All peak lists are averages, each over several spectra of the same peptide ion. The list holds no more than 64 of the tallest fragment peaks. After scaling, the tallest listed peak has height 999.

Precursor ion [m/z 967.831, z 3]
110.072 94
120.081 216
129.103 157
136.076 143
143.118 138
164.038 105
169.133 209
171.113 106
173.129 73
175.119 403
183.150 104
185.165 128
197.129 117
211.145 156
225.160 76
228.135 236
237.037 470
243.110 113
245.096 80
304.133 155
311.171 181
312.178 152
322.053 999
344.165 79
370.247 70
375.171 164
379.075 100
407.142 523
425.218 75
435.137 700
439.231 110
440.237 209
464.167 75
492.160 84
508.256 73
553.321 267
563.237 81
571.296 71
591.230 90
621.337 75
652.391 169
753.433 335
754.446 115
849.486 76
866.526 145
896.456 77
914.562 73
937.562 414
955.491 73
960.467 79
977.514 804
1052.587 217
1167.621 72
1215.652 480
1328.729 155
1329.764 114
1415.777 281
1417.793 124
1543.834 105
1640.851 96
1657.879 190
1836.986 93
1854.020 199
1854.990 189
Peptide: MCGIVGIAGVM(+15.99)PVNQSIYDALTVLQHR (moderate) / M(+15.99)CGIVGIAGVMPVNQSIYDALTVLQHR (very low)
Protein: Amidophosphoribosyltransferase (purF, P0AG16)
Fragment annotation (top candidate):
- 110.07: imm. H
- 136.08: imm. Y
- 175.12: y1
- 228.14: AGV internal
- 304.13: GVM(+15.99) internal
- 311.17: PVN internal
- 312.18: y2
- 344.17: VM(+15.99)P internal
- 375.17: AGVM(+15.99) internal
- 439.23: PVNQ internal
- 440.24: y3
- 553.32: y4
- 652.39: y5
- 753.43: y6
- 754.45: y6 iso1
- 849.49: y7-NH3
- 866.53: y7
- 937.56: y8
- 1052.59: y9
- 1215.65: y10
- 1328.73: y11
- 1415.78: y12
- 1543.83: y13
- 1640.85: y14-NH3
- 1657.88: y14
- 1836.99: y16-NH3

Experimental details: Species: Escherichia coli. Fragmentation type: HCD.